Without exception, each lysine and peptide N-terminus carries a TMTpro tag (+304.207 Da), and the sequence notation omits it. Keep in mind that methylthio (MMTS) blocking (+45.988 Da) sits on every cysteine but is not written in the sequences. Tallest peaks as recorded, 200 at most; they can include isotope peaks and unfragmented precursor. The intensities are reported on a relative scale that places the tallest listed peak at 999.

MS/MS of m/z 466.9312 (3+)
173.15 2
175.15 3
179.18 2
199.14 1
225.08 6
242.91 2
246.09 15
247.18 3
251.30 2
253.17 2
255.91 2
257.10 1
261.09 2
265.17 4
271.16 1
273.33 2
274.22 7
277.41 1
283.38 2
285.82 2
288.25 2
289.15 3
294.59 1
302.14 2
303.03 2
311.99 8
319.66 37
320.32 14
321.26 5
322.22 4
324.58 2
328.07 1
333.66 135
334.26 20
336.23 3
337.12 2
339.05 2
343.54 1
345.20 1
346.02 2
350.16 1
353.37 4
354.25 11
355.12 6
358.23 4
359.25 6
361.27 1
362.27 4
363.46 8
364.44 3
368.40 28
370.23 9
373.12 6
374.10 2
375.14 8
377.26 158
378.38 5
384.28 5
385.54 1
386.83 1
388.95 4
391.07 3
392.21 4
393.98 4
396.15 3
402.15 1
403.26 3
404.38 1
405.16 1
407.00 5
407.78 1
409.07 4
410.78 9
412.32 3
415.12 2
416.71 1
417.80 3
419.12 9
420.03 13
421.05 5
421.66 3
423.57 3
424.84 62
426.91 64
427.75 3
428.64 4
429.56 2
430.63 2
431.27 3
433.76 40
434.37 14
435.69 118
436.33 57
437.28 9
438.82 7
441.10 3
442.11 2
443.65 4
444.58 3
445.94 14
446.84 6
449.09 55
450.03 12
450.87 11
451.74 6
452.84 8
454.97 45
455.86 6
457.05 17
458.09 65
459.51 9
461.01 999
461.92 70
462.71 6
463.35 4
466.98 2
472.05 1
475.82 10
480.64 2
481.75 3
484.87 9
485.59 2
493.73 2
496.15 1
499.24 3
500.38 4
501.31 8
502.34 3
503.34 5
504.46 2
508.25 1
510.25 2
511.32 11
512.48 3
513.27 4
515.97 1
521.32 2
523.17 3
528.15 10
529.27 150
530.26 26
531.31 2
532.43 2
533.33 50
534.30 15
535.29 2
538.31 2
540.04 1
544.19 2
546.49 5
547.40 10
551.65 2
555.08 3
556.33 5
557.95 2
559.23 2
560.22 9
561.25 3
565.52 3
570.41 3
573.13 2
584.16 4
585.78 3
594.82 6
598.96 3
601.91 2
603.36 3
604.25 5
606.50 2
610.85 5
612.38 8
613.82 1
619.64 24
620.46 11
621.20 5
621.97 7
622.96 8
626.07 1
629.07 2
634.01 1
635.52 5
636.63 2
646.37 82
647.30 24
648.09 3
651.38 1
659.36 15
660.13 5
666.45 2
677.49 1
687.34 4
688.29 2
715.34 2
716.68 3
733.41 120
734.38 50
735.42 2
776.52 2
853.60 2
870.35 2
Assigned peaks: b3++ at 333.66, b4++ at 377.26, b5-H2O++ at 424.84, y8-H2O++ at 426.91, b5++ at 433.76, y8++ at 435.69, prec-H2O+++ at 461.01, b2+ at 529.27, b2+ M+1 at 530.26, y5+ at 533.33, y5+ M+1 at 534.30, y6+ at 646.37, y6+ M+1 at 647.30, y7+ at 733.41, y7+ M+1 at 734.38
Ranked matches:
- SHHSLASSLR (98%)
Modifications: only the fixed ones | Elemental formula: C53[13C]7H100N18[15N]2O18 | Precursor mass error: +1.3 ppm | Matched intensity: 65% | Cleavages seen: 4 of 9 | Protein: Segment polarity protein dishevelled homolog DVL-3 (DVL3, Q92997) | Protein's organism: Homo sapiens

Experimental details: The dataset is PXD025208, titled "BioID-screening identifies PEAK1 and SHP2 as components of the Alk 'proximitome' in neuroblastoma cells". The origin of the sample is Homo sapiens. Sample conditions: strain: neuroblastoma cell line expressing inducible ALK-BirA*; material: cells; extract: streptavidin pull-down of biotinylated proteins. For digestion, trypsin was used. Acquired on Orbitrap Fusion Lumos with CID. Fragment m/z values are accurate only to about 0.5.